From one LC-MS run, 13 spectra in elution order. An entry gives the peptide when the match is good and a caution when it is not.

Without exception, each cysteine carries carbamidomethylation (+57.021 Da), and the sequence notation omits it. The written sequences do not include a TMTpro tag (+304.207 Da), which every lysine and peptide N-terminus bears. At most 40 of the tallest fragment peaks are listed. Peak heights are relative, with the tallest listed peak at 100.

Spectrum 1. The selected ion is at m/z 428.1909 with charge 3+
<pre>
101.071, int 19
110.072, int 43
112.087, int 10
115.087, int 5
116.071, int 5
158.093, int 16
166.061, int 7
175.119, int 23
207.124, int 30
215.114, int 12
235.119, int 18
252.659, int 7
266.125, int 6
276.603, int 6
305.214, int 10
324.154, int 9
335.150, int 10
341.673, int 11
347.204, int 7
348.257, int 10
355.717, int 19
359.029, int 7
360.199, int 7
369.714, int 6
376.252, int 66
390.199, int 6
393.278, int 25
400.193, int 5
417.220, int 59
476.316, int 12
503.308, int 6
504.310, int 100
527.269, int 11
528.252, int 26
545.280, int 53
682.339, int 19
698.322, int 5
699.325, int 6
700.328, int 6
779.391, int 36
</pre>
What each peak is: H immonium (110.072), R-17 immonium (112.087), y1-17 (158.093), y1 (175.119), intact tag (305.214), y2 (335.150), a1 (348.257), b1 (376.252)
Peptide matches:
* ACCNHCR as its M+1 isotope (0.90)
Calculated mass: 1280.5497 Da

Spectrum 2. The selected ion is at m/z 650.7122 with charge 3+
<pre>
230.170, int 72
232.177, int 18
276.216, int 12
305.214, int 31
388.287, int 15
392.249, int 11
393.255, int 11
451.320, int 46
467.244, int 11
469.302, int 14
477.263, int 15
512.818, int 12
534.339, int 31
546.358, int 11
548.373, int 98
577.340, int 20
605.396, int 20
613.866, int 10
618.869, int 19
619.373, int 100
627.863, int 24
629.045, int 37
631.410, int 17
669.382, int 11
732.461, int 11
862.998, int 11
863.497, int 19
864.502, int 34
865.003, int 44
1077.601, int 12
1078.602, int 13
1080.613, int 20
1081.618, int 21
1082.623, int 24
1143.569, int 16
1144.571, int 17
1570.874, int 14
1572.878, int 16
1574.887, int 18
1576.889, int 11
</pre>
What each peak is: intact tag (305.214), y1 (451.320), b3^2 (469.302), b4^2 (512.818), y2 (548.373), b5^2 (577.340), b6^2 (627.863), p-64^3 (629.045), y3-64 (631.410), y4-64 (732.461)
Peptide matches:
* KAESETM(ox)PK as its M+1 isotope (0.99)
Calculated mass: 1948.1121 Da

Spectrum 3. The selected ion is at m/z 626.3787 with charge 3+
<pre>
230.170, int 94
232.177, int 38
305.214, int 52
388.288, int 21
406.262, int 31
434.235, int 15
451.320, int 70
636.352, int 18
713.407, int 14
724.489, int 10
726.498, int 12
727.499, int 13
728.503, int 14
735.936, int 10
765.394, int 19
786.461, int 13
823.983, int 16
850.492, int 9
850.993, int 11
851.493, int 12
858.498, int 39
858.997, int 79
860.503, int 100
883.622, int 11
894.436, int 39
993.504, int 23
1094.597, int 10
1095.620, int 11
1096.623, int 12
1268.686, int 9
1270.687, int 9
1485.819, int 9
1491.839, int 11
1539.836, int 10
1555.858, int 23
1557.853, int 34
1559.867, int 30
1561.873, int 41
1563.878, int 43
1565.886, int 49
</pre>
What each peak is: intact tag (305.214), b1 (406.262), y1 (451.320), b3 (636.352), b7^2 (713.407), y7^2 (735.936), b4 (765.394), y2 (883.622), b5 (894.436), b6 (993.504)
Peptide matches:
* TTEEEVKK as its M+1 isotope (0.99)
Calculated mass: 1875.1135 Da

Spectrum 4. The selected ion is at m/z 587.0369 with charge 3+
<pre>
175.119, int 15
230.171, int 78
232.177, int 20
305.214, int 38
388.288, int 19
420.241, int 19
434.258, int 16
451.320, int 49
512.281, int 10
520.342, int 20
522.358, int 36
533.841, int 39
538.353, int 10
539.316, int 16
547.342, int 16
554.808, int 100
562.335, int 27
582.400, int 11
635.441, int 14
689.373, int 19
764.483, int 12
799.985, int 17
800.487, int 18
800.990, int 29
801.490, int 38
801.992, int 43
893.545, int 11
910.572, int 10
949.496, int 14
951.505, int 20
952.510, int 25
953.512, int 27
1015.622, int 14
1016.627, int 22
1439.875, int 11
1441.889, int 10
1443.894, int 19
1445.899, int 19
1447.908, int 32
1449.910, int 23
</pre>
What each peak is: intact tag (305.214), b1 (434.258), y1 (451.320), y2 (522.358), b4^2 (562.335), y3 (635.441), y4 (764.483)
Peptide matches:
* EQKELAK as its M+1 isotope (0.75)
* KQEEIAK as its M+1 isotope (0.15)

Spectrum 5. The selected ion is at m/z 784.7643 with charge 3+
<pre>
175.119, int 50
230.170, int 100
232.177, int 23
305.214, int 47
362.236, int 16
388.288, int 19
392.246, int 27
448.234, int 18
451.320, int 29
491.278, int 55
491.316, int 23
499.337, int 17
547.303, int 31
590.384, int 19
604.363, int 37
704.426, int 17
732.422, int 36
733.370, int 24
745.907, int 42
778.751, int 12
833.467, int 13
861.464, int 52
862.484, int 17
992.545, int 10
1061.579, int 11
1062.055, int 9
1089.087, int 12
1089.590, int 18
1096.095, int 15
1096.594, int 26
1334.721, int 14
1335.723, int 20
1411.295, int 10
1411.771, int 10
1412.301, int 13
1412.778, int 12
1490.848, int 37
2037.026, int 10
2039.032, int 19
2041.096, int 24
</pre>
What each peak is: y1 (175.119), intact tag (305.214), b1 (362.236), y3 (448.234), b2 (491.278), y4 (547.303), b3 (604.363), a4 (704.426), b4 (732.422), y6 (733.370), y10^2 (745.907), p-17^3 (778.751), a5 (833.467), b5 (861.464), b14^2 (1089.087), b14^2 13C (1089.590)
Peptide matches:
* GEIQEPNNKGEVCIR as its M+1 isotope (0.99)
Calculated mass: 2350.2560 Da

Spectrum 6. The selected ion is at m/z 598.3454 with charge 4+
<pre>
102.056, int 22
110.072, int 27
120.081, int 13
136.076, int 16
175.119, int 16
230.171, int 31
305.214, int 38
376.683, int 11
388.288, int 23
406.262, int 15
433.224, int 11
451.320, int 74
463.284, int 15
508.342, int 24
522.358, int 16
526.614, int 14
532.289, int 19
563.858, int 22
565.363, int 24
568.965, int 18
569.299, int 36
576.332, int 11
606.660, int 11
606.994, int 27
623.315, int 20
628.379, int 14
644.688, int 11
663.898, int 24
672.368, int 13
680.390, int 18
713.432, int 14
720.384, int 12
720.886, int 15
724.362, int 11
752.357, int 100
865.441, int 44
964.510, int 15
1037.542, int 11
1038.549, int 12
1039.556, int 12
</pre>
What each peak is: E immonium (102.056), intact tag (305.214), b1 (406.262), y1 (451.320), b2 (463.284), y2 (522.358), y5^2 (563.858), b3 (623.315), y6^2 (628.379), y7^2 (663.898), y8^2 (713.432), a4 (724.362), b4 (752.357), b5 (865.441), b6 (964.510)
Peptide matches:
* TGCEIVVAEGDKAK as its M+1 isotope (0.99)
Calculated mass: 2388.3504 Da

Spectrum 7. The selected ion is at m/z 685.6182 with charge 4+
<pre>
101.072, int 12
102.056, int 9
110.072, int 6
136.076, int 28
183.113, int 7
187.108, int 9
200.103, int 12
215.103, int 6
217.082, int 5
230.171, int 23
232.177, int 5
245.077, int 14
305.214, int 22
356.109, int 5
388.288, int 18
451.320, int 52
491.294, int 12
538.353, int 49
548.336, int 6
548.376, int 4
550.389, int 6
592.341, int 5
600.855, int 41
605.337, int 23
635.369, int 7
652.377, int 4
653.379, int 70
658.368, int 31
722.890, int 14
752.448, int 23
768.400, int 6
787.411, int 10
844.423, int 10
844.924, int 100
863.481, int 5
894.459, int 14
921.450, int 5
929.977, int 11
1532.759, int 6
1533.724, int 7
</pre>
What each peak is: Q immonium (101.072), E immonium (102.056), Y immonium (136.076), int(DV-28) (187.108), int(AQ) (200.103), int(DV) (215.103), int(DE-28) (217.082), int(DE) (245.077), intact tag (305.214), y1 (451.320), b1 (491.294), y2 (538.353), int(KD) (548.336), b4-17^2 (592.341), b4^2 (600.855), b2 (605.337), y3-18 (635.369), y3 (653.379), b5^2 (658.368), b6^2 (722.890), y4 (752.448), b3 (768.400), b7^2 (787.411), b8^2 (844.924), y5-17 (863.481), b9^2 (894.459), b10^2 (929.977)
Peptide matches:
* WNYKDEEDVAQVDSK as its M+1 isotope (0.99)
Calculated mass: 2737.4381 Da

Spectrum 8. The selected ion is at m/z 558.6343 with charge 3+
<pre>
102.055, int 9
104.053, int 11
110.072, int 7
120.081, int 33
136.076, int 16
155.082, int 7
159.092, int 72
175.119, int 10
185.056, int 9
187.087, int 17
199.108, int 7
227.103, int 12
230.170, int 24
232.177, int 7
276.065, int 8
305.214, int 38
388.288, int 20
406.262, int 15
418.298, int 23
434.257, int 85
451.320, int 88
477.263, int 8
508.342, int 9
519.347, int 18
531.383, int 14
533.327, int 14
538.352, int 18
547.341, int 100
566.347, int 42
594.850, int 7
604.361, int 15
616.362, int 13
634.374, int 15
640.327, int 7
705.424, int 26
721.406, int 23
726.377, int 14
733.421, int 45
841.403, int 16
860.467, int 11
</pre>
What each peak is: E immonium (102.055), W immonium (159.092), int(DC) (276.065), intact tag (305.214), a1 (406.262), b1 (434.257), y1 (451.320), a2 (519.347), b2 (547.341), y2 (566.347), a3 (705.424), y3 (726.377), b3 (733.421), y4 (841.403)
Peptide matches:
* ELWVDCDK as its M+1 isotope (0.99)
Calculated mass: 1671.8787 Da

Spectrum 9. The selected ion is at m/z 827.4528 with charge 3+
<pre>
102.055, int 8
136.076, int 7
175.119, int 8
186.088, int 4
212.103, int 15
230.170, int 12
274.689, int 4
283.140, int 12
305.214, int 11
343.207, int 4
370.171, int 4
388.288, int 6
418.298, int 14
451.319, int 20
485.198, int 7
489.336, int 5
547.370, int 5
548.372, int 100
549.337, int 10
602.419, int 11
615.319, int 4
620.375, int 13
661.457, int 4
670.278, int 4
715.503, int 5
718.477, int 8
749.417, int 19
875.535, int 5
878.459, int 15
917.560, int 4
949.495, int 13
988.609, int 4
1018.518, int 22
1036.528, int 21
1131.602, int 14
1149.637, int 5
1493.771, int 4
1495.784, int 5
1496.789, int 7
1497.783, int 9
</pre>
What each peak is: E immonium (102.055), int(NA) (186.088), int(PN) (212.103), y2^2 (274.689), int(PNA) (283.140), intact tag (305.214), int(PNAS) (370.171), b1 (418.298), y1 (451.319), int(PNASD) (485.198), y2 (548.372), b2 (549.337), b3 (620.375), y3 (661.457), y4 (718.477), b4 (749.417), b5 (878.459), b6 (949.495), b7-18 (1018.518), b7 (1036.528), b8-18 (1131.602)
Peptide matches:
* LMAEEASLPNASDQGLPK as its M+1 isotope (0.98)
Calculated mass: 2478.3285 Da

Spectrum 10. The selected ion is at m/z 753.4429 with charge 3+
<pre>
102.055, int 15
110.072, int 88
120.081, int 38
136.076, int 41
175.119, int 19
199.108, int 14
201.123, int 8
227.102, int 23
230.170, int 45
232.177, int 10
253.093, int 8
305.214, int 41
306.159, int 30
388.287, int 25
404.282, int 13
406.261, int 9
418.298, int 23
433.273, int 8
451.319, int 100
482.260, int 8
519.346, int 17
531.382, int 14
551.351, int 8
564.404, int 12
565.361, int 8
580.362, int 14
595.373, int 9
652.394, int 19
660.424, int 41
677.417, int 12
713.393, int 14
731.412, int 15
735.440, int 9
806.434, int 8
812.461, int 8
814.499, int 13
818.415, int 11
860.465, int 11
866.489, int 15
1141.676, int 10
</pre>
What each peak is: E immonium (102.055), H immonium (110.072), int(EP-28) (199.108), int(EP) (227.102), int(DH) (253.093), intact tag (305.214), b1 (418.298), y1 (451.319), int(PGLVD) (482.260), b2 (531.382), y2 (565.361), y3 (652.394), b3 (660.424), b5 (814.499), y5 (866.489), b8 (1141.676)
Peptide matches:
* LLEPGLVDHIDVSNK as its M+1 isotope (0.99)
Calculated mass: 2256.2975 Da

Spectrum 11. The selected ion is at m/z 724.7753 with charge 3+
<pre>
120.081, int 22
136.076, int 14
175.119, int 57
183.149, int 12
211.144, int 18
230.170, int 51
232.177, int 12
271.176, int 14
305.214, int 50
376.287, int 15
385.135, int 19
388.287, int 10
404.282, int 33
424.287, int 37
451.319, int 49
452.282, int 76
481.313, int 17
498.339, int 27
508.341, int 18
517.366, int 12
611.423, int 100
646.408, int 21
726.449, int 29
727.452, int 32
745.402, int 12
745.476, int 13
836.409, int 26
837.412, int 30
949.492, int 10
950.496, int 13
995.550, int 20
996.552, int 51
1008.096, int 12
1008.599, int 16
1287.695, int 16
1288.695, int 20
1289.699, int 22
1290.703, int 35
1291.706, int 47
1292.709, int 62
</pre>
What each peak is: intact tag (305.214), a1 (376.287), b1 (404.282), y1 (451.319), y2 (508.341), b2 (517.366), b3 (646.408), b4 (745.476)
Peptide matches:
* VLEVLEDKEGK as its M+1 isotope (0.85)
Calculated mass: 2170.3031 Da

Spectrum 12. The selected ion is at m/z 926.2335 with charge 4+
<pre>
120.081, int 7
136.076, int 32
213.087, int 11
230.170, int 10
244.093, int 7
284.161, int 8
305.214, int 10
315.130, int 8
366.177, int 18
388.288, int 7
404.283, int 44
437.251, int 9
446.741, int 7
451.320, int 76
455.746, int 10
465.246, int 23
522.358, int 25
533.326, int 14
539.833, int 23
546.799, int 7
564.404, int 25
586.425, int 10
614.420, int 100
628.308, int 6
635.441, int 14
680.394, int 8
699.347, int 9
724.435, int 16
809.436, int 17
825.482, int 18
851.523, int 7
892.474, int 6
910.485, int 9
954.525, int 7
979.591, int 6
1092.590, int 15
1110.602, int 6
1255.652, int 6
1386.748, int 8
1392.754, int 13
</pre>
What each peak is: Y immonium (136.076), int(NE) (244.093), intact tag (305.214), int(NEA) (315.130), int(PPGN) (366.177), b1 (404.283), y1 (451.320), int(PPGNV) (465.246), y2 (564.404), a3 (586.425), b3 (614.420), int(PPGNVY) (628.308), y3 (724.435), y4 (825.482), y5 (954.525), b7 (979.591)
Peptide matches:
* VPIPPGNVYAINEALSAEAAADDYETCLK as its M+2 isotope (0.80)
* VPIPPGNVYAIN(deam)EALSAEAAADDYETCLK as its M+1 isotope (0.10)

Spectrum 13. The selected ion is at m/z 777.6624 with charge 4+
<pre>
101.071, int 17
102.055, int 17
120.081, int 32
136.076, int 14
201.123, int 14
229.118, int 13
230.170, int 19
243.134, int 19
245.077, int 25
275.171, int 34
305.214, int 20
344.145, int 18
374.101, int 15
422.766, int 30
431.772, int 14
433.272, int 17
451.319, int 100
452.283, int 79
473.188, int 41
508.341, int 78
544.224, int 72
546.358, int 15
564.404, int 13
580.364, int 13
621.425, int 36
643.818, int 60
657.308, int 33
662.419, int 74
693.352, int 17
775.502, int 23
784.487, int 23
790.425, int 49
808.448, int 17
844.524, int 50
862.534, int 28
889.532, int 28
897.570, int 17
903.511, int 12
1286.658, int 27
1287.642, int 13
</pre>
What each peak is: E immonium (102.055), F immonium (120.081), int(IS) (201.123), int(EV) (229.118), int(LE) (243.134), int(ED) (245.077), intact tag (305.214), y1 (451.319), b1 (452.283), y2 (580.364), y8^2 (643.818), b3 (662.419), y9^2 (693.352), b4 (775.502), y4 (808.448), b5-18 (844.524), b5 (862.534)
Peptide matches:
* FPIISILEDM(ox)LEVPEDHNNEK as its M+1 isotope (0.90)
Calculated mass: 3105.6189 Da

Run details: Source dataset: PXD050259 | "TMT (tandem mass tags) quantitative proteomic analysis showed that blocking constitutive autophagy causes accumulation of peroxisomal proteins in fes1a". In terms of species, the sample is from Arabidopsis thaliana. Nine-day-old seedlings were lysed in SDT buffer, digested with trypsin by FASP, and 100 µg peptides per sample were TMT-labelled. The pooled peptides were fractionated and analysed by LC-MS/MS on a Q Exactive HF. Conditions of this sample: material: seedlings; medium: MS solid medium. Protein digestion was performed with trypsin. The fragmentation method was HCD, and the measurements were made on Q Exactive HF.